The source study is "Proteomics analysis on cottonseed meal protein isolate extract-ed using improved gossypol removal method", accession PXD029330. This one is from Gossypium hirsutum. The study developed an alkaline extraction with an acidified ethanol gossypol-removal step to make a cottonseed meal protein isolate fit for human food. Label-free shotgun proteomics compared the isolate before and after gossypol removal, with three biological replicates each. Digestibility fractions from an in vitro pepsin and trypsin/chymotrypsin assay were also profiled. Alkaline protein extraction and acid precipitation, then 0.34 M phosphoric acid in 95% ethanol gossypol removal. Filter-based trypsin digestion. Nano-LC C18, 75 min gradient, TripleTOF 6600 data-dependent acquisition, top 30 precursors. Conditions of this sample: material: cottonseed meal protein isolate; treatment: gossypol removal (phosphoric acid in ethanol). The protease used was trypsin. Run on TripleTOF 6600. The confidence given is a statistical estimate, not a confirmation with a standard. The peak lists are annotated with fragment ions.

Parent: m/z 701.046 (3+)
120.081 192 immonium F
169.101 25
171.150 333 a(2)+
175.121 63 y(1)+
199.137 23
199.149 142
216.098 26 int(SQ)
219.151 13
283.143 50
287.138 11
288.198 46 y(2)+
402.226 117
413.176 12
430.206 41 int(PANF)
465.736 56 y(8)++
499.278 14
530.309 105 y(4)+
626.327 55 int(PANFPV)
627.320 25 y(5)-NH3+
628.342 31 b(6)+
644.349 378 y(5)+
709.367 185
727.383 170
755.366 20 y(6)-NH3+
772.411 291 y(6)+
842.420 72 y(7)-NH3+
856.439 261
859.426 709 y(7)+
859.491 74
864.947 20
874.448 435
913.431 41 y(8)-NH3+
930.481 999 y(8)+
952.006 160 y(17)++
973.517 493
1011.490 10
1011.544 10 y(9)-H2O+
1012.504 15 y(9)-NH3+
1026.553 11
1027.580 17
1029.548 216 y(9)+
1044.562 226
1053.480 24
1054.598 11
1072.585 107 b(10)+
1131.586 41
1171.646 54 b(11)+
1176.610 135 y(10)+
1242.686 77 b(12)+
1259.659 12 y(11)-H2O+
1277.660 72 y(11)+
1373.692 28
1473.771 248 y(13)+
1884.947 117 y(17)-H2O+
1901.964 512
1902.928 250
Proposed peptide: VVPANFPVTFVASQNQNLR (confidence 99%)
Chemical formula: C95H149N27O27
Bonds covered: 12 of 18
Precursor neutral mass: 2100.116 Da
Peptide ends: one end was not made by the enzyme
Stretches of unproven order: P3-F6, P7-V8, Q16-N17